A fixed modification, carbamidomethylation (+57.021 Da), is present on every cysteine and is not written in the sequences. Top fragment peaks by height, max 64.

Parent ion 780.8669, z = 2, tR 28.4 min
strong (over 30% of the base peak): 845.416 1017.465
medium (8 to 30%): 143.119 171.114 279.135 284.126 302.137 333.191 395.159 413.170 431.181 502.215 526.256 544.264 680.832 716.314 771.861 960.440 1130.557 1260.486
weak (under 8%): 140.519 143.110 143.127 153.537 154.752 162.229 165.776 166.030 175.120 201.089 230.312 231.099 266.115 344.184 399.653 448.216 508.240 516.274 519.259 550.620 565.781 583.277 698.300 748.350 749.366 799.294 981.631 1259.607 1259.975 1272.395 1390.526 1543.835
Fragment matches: y1 +R = 175.12, y3 +SA = 333.19, y4 +D = 448.22, y5 +A = 519.26, y8 +PTQ = 845.42, y9 +D = 960.44, y10 +G = 1017.47, y11 +L = 1130.56, y11^2 = 565.78, y12 +E = 1259.61, y13^2 +T = 680.83, b2 +EA = 201.09, b3 +T = 302.14, b4 +E = 431.18, b5 +L = 544.26, b7 +GD = 716.31, b3-H2O = 284.13, b4-H2O = 413.17, b5-H2O = 526.26, b6-H2O = 583.28, b7-H2O = 698.30, a5 = 516.27, precursor-H2O^2 = 771.86, int. LG-CO = 143.12, int. LG = 171.11, int. TE = 231.10, int. TEL = 344.18
Proposed sequence: EATELGDPTQADSAR
Confidence in the match: 99%
Runners-up: -
Modifications: none; Elemental formula: C62H101N19O28; Bond coverage: 10 of 14; Source protein: Break repair meiotic recombinase recruitment factor 1 (BRME1, Q0VDD7); Protein positions: 157-171; Protein's organism: Homo sapiens; Residues the ladder does not order: E1-A2, P8-Q10, S13-A14

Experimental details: The biological source of the sample is Homo sapiens. The fragmentation method was HCD.